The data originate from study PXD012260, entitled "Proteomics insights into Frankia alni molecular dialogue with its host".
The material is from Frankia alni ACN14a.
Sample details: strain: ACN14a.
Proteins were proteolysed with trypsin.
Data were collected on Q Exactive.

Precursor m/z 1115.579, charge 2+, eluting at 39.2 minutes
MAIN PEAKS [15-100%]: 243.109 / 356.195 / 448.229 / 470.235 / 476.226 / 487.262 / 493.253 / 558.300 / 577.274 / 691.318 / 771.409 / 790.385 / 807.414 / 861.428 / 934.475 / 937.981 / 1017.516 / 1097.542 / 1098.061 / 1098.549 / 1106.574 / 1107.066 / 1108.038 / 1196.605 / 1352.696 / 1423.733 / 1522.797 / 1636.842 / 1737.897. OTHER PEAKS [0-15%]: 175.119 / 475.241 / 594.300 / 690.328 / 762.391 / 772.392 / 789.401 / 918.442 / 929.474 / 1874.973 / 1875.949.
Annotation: 175.12 [y(1)] | 487.26 [y(4)] | 558.30 [y(5)] | 771.41 [y(7)] | 934.48 [y(8)] | 1097.54 [y(9)] | 1196.61 [y(10)] | 1352.70 [y(12)] | 1423.73 [y(13)] | 1522.80 [y(14)] | 1636.84 [y(15)] | 1737.90 [y(16)] | 937.98 [y(17)++] | 243.11 [b(2)] | 356.20 [b(3)] | 493.25 [b(4)] | 594.30 [b(5)] | 807.41 [b(7)] | 470.24 [y(4)-NH3] | 929.47 [y(17)-NH3++] | 475.24 [b(4)-H2O] | 476.23 [b(4)-NH3] | 577.27 [b(5)-NH3] | 690.33 [b(6)-H2O] | 691.32 [b(6)-NH3] | 789.40 [b(7)-H2O] | 790.39 [b(7)-NH3] | 861.43 [b(8)-NH3] | 918.44 [b(9)-NH3] | 1017.52 [b(10)-NH3] | 1106.57 [precursor-H2O++] | 1107.07 [precursor-NH3++] | 1098.55 [y(9) M+1]
Best match: QNLHTNVAGVVYYNVAPSQR
Probability correct: 90%
Modifications: none | Theoretical neutral mass: 2229.1291 Da | Backbone bonds with an ion: 14 of 19 | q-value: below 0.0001 | Organism: Frankia alni | Measured neutral mass: 2229.143 Da